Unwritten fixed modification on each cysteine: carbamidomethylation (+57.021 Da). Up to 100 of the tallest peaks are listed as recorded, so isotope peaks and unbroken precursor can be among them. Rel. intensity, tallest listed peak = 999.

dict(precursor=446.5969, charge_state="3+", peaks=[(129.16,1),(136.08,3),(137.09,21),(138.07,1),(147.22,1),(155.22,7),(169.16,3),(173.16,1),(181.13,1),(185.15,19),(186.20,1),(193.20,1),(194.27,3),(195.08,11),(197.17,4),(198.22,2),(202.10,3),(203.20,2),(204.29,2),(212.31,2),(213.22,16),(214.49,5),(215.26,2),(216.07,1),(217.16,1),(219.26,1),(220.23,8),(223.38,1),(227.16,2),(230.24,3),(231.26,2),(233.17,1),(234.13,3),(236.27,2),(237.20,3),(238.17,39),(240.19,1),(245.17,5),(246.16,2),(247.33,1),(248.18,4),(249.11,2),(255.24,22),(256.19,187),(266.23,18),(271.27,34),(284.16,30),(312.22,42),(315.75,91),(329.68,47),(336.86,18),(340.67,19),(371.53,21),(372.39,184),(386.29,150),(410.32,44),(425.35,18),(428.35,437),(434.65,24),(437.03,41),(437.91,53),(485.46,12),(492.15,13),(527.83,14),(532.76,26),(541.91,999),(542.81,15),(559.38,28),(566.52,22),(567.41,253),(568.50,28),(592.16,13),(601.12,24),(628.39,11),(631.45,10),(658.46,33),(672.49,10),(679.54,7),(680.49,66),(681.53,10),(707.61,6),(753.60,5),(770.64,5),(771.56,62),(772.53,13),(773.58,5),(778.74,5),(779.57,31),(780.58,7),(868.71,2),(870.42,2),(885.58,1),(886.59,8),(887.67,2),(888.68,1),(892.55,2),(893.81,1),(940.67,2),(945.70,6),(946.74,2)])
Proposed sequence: HGDK[Label:13C(6)15N(2)]IVLPVDTK[Label:13C(6)15N(2)] 99%
Formula: C47[13C]12H100N12[15N]4O18; Precursor mass error: +0.2 ppm; Explained intensity: 72%; Bonds covered: 5 of 11; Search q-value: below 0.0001; Protein match: Phosphoglycerate kinase (pgk, A6QF82); Location: 258-269; Protein's organism: Staphylococcus aureus; Observed mass: 1336.769 Da; Order taken from the database: G2-I5, P8-D10, T11-K12
Fragment matches:
ion	m/z
y(2)-H2O	238.17
y(2)	256.19
b(6)++	329.68
b(7)++	386.29
b(4)-H2O	428.35
y(8)-H2O++	437.91
b(10)++	541.91
b(5)	559.38
y(5)	567.41
y(5) M+1	568.50
y(11)++	601.12
b(6)	658.46
y(6)	680.49
y(6) M+1	681.53
b(7)	771.56
b(7) M+1	772.53
y(7)	779.57
y(7) M+1	780.58

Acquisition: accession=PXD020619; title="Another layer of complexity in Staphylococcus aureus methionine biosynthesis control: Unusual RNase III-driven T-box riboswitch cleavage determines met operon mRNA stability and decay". This one is from Staphylococcus aureus subsp. aureus str. Newman. Recorded for this sample: strain: Newman; material: cells; medium: chemically defined medium without methionine; treatment: methionine addition after methionine deprivation; dose: 10 mM methionine. The proteins had been digested by trypsin. Fragments were measured at unit resolution, so match them within 0.5 m/z.